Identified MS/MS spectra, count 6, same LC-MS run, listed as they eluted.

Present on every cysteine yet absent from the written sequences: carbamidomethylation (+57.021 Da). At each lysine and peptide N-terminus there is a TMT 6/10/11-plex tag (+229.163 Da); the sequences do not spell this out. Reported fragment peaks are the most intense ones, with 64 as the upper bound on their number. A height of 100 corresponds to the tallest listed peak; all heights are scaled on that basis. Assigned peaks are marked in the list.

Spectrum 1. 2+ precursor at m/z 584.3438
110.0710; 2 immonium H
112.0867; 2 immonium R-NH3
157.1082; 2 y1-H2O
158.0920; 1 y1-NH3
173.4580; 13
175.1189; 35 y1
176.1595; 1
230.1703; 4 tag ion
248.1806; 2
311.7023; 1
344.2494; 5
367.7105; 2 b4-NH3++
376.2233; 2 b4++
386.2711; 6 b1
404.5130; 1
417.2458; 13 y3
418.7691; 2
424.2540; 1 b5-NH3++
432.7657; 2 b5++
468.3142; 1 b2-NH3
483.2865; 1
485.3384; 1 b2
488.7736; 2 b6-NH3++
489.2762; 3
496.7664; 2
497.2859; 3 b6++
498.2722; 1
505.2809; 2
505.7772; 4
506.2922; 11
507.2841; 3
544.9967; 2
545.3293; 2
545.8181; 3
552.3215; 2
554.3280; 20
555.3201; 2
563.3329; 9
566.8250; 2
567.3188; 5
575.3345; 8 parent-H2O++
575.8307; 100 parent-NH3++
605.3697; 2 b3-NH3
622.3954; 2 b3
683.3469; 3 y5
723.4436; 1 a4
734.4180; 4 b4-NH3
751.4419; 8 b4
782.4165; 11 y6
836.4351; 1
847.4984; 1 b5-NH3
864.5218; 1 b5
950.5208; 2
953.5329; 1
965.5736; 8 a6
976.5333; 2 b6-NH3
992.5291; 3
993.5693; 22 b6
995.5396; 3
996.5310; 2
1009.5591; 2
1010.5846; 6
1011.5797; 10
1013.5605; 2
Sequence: RVHELER
Assignment confidence: very strong
Next best: none

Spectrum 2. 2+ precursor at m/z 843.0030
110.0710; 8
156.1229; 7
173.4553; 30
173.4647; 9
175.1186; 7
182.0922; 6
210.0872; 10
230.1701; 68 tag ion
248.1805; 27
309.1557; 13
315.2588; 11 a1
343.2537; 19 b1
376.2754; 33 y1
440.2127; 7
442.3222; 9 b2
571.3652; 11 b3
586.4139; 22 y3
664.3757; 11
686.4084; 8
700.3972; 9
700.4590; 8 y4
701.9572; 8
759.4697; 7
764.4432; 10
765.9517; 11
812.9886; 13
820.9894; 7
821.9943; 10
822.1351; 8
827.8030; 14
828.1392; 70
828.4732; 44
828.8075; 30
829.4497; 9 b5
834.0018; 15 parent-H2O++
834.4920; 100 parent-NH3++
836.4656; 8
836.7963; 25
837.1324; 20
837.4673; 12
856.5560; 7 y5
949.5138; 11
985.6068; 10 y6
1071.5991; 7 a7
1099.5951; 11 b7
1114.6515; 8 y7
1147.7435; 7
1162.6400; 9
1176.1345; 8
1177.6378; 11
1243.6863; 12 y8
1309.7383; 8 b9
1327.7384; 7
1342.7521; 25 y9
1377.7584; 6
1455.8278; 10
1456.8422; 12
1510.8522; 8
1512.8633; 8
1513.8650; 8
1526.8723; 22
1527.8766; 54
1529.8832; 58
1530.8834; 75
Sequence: IVEEERNPLK
Assignment confidence: very strong
Next best: none

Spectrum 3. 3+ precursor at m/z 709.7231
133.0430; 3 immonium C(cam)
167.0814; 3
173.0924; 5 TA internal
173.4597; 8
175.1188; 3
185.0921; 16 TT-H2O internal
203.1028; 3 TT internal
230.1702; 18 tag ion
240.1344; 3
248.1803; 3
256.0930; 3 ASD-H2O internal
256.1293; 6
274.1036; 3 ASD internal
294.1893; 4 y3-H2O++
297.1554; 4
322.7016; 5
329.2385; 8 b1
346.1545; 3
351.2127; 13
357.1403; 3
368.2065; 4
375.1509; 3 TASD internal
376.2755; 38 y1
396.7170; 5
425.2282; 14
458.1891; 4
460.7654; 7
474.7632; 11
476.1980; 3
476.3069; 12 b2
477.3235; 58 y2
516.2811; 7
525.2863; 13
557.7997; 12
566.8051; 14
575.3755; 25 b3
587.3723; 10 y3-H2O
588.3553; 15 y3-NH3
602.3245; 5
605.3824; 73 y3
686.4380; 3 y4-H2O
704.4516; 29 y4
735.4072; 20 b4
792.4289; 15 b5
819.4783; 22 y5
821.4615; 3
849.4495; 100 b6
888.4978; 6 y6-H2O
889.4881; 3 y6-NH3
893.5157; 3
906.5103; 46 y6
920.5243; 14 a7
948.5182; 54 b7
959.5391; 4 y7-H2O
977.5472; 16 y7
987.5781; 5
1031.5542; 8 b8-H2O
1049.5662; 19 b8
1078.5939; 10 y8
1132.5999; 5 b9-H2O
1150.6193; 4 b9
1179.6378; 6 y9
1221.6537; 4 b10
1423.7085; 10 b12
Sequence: VFVCGGVTTASDVQTK
Assignment confidence: very strong
Next best: none

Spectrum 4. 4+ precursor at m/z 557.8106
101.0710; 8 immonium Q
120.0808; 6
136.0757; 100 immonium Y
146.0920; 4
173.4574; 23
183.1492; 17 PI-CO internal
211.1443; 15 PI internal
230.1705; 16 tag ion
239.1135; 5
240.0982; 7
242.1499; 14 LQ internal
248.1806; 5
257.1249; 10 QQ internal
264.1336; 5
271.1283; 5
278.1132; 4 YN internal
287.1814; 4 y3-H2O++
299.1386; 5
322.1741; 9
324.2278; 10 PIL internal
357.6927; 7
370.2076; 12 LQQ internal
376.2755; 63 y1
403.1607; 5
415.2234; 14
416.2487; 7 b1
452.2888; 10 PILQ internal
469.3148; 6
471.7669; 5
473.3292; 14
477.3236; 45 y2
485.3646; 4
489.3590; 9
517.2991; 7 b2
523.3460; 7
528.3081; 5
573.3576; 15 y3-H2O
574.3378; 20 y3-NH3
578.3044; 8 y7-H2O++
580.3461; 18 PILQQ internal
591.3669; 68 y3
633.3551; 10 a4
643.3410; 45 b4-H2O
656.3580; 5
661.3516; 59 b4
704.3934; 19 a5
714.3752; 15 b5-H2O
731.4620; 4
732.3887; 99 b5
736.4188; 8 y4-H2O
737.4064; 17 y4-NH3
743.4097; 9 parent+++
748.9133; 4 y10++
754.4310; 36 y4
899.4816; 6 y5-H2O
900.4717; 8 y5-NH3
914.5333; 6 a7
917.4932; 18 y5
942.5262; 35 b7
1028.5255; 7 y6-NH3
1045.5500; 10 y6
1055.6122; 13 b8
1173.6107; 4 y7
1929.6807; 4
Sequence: WTGSAPILQQYYNTK
Assignment confidence: very strong
Next best: none

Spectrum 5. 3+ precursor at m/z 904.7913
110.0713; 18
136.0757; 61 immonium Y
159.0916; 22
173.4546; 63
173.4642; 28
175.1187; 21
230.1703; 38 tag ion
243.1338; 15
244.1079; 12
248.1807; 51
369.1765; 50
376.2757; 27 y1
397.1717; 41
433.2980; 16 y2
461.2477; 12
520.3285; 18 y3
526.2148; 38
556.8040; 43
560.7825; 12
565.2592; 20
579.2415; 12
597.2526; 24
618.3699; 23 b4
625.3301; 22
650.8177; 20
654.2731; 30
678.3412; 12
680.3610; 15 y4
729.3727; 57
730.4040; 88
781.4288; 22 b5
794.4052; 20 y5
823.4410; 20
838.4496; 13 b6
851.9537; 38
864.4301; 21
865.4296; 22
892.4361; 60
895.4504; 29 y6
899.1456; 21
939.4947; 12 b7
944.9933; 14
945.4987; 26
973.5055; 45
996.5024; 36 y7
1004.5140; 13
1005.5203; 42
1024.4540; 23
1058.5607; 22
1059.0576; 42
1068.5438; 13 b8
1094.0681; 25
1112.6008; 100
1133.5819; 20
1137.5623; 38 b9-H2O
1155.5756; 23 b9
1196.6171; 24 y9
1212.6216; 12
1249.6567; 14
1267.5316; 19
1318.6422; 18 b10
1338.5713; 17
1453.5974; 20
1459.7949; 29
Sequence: SSTIYGTESYVVSLTTNCSGK
Assignment confidence: strong
Next best: none

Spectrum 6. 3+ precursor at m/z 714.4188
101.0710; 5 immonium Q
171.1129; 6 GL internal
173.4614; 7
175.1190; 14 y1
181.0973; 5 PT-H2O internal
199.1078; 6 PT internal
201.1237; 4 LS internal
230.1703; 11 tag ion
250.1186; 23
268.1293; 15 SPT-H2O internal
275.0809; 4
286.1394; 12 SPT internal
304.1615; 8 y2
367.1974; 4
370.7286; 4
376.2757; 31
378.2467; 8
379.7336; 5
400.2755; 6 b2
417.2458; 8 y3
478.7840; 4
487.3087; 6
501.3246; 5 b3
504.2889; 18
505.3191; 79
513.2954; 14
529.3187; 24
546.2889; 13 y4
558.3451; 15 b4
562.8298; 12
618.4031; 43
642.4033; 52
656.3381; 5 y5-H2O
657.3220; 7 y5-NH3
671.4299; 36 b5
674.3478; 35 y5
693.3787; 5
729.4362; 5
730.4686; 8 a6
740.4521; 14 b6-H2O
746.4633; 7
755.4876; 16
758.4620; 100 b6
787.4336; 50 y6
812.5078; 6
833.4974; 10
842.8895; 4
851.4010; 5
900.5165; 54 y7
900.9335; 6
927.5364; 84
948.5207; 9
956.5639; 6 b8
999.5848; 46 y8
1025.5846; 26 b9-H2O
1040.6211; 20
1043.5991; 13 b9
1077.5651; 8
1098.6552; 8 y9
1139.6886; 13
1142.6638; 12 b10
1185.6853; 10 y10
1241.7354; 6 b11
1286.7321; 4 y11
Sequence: LGTGLSPTSVVLLQELER
Assignment confidence: very strong
Next best: none

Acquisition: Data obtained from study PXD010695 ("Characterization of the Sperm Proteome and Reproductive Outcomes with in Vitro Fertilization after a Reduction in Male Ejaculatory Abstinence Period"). Sampled organism(s): Homo sapiens. Conditions of this sample: material: sperm from semen; clinical group: normal. Enzymatic digestion was performed using trypsin. Mass spectrometer: Orbitrap Fusion. Fragmentation method: HCD.